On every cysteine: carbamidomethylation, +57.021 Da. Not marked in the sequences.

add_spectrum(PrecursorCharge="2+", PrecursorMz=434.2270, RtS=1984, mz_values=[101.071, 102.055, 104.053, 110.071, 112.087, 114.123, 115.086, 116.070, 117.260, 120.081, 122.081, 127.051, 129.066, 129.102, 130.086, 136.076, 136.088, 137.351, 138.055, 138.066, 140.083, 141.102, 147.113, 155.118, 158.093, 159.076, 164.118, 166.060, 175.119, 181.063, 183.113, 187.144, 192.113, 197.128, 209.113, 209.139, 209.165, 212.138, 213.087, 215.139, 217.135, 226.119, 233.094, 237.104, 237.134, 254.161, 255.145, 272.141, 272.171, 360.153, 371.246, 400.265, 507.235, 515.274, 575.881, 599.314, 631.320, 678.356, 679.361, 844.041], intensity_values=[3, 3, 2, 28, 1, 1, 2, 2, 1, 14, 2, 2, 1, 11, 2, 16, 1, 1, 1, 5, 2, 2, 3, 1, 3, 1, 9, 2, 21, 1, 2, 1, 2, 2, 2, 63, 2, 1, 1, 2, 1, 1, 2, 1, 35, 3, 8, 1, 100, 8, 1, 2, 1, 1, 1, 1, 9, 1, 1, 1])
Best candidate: HVPFDPR
Estimated confidence: leaning, 65%
Other candidates: anything else (doubtful, 35%)
Neutral mass: 866.439 Da
Assigned peaks:
| m/z | ion |
|---|---|
| 272.171 | y2 |
| 209.139 | a2 |
| 237.134 | b2 |
| 110.071 | H immonium |
| 175.119 | y1 |
| 120.081 | F immonium |
| 631.320 | y5 |
| 255.145 | y2-17 |
| 360.153 | internal-PFD |
| 158.093 | y1-17 |
| 254.161 | y2-18 |
| 197.128 | internal-VP |
| 112.087 | R-17 immonium |
| 213.087 | internal-DP |

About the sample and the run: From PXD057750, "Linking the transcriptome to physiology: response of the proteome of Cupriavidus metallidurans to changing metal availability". Origin (species): Cupriavidus metallidurans CH34. The sample: medium: Tris-buffered mineral salt medium with sodium gluconate. Digestion of the proteins employed trypsin. Acquired on Orbitrap Exploris 480 with HCD.